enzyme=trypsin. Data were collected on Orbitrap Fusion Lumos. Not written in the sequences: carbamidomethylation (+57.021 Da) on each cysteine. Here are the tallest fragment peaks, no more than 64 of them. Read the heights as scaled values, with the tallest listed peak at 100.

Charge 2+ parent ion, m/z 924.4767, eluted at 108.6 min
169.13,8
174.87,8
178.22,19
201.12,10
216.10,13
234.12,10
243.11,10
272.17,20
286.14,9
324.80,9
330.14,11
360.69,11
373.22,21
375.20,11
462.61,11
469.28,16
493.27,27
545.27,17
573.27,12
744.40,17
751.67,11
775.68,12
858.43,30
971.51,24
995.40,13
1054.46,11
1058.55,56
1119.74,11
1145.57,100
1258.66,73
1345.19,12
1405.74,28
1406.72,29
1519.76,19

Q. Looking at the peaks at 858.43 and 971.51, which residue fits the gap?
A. A gap of 113.08 fits leucine or isoleucine (L/I), residue mass 113.08.

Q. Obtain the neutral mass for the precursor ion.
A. Taking the proton mass 1.00728 off the m/z and then multiplying by 2 gives 1846.939 Da.

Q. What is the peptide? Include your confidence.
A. ISQNFLSSINEEITPR
Estimated confidence: firm

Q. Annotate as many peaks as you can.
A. y(10) at 1145.57, y(11) at 1258.66, y(9) at 1058.55, y(7) at 858.43, y(12) at 1405.74, y(8) at 971.51, y(3) at 373.22, y(2) at 272.17, y(13) at 1519.76, y(6) at 744.40, y(4)-NH3 at 469.28, SQ internal at 216.10, b(5)-NH3 at 573.27, NFL internal at 375.20, QN internal at 243.11, b(2) at 201.12

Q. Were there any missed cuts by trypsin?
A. Missed cleavages: none.

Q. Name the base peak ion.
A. m/z 1145.57 is identified as y(10), representing the last 10 residues (SSINEEITPR), charge 1+.